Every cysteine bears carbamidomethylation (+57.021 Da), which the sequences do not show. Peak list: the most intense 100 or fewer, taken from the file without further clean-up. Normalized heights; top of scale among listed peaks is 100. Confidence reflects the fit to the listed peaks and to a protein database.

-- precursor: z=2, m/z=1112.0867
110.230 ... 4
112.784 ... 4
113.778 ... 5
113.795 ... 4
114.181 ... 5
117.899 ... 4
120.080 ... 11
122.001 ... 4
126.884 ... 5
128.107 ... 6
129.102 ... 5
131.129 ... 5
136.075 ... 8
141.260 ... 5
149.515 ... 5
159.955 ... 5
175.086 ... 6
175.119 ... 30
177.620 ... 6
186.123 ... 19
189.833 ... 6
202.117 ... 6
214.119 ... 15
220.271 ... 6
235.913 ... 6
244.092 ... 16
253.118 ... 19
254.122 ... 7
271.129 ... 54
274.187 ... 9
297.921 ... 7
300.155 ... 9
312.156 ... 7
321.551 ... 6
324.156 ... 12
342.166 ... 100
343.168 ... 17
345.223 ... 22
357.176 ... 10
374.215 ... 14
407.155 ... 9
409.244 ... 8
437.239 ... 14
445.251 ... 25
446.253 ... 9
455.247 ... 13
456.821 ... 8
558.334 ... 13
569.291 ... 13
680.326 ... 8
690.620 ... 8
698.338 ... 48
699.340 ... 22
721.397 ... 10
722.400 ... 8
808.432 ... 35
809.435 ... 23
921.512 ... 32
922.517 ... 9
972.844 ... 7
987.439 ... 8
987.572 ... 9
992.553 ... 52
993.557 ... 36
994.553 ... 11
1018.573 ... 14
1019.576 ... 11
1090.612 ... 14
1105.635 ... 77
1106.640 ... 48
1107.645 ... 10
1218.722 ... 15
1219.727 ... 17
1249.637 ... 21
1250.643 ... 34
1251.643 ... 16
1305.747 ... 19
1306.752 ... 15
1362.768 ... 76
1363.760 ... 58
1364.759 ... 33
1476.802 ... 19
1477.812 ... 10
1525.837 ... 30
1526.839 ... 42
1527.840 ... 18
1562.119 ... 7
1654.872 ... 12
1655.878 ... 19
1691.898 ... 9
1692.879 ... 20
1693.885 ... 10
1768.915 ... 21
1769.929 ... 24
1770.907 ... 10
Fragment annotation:
| m/z | ion |
|---|---|
| 128.107 | a1 |
| 136.075 | imm. Y |
| 175.119 | y1 |
| 244.092 | internal NE |
| 253.118 | b2-H2O |
| 254.122 | b2-H2O isotope |
| 271.129 | b2 |
| 300.155 | internal DAI |
| 324.156 | b3-H2O |
| 342.166 | b3 |
| 343.168 | b3 isotope |
| 357.176 | internal INE |
| 374.215 | y3 |
| 407.155 | internal NEY |
| 437.239 | b4-H2O |
| 445.251 | y4 |
| 446.253 | y4 isotope |
| 455.247 | b4 |
| 558.334 | y5 |
| 569.291 | b5 |
| 680.326 | b6-H2O |
| 698.338 | b6 |
| 699.340 | b6 isotope |
| 721.397 | y6 |
| 722.400 | y6 isotope |
| 808.432 | y7 |
| 809.435 | y7 isotope |
| 921.512 | y8 |
| 922.517 | y8 isotope |
| 987.439 | b9-H2O |
| 992.553 | y9 |
| 993.557 | y9 isotope |
| 994.553 | y9 2nd isotope |
| 1105.635 | y10 |
| 1106.640 | y10 isotope |
| 1107.645 | y10 2nd isotope |
| 1218.722 | y11 |
| 1219.727 | y11 isotope |
| 1305.747 | y12 |
| 1306.752 | y12 isotope |
| 1362.768 | y13 |
| 1525.837 | y14 |
| 1526.839 | y14 isotope |
| 1527.840 | y14 2nd isotope |
| 1654.872 | y15 |
| 1655.878 | y15 isotope |
| 1768.915 | y16 |
| 1769.929 | y16 isotope |
Leading candidate: [Acetyl]-LDAINEYGSILALSYIAAQR, probability 0.85
Calculated monoisotopic mass: 2222.1583 Da | Backbone bonds with an ion: 17 of 19 | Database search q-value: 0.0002

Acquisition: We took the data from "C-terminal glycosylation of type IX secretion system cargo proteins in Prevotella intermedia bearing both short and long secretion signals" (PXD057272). Sample source (organism): Prevotella intermedia ATCC 25611 = DSM 20706. The sample: strain: ATCC 25611; medium: brain-heart infusion and tryptic soy broth with hemin, vitamin K and cysteine; time: 24 h growth. Proteins were cut into peptides with trypsin. What were the spectra measured on? Orbitrap Fusion Lumos.